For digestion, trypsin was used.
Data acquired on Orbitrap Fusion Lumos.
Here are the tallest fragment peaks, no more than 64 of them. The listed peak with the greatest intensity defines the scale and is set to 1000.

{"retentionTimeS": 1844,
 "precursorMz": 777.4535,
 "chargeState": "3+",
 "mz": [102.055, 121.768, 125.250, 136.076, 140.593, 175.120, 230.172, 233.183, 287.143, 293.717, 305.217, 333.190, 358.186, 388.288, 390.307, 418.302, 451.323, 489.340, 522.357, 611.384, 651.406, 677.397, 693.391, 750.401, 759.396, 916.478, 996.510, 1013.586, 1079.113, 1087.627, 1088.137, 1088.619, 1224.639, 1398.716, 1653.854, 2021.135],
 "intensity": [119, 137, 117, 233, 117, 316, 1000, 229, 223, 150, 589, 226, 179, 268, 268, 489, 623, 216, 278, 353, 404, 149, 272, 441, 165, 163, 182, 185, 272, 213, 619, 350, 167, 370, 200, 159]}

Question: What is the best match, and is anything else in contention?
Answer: [TMTpro]-LAGK[TMTpro]ENITEDEAK[TMTpro]
Confidence: very high

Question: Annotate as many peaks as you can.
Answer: Imm-E = 102.055; tag ion = 305.217; a1 = 390.307; b1 = 418.302; y1 = 451.323; b2 = 489.340; y2 = 522.357; b6^2 = 611.384; y3 = 651.406